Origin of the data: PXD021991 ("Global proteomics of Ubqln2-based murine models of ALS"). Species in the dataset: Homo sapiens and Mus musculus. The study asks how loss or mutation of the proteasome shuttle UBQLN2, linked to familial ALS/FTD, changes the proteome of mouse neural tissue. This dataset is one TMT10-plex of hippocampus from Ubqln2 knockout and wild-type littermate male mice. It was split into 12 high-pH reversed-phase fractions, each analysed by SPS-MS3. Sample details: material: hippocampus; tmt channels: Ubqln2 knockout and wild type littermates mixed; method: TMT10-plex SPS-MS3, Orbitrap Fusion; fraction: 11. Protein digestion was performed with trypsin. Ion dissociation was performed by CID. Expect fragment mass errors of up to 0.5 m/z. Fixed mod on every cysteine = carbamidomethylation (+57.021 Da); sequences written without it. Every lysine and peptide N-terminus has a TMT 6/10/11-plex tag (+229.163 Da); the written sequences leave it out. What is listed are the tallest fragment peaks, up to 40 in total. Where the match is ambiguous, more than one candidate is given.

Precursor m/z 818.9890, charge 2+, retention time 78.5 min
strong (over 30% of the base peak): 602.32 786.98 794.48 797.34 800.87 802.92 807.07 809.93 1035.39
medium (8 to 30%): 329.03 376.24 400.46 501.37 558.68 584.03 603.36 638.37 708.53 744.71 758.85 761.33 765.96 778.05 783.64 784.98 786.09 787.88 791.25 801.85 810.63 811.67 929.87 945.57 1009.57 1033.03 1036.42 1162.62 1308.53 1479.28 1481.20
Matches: {"VATTPGAATYVK": "99%"}
Modifications: only the fixed ones
Theoretical neutral mass: 1635.9602 Da
Precursor mass error: +2.0 ppm
Backbone bonds with an ion: 7 of 11
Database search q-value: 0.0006
Source protein: BRCA2-interacting transcriptional repressor EMSY (Emsy, Q8BMB0)
Organism: Mus musculus
Stretches of unproven order: P5-T9
Marked peaks:
376.24 y1
638.37 y3
1035.39 y8
1308.53 y11
329.03 b1
400.46 b2
501.37 b3
602.32 b4
1162.62 b10
809.93 prec-H2O++
603.36 b4 iso1
1036.42 y8 iso1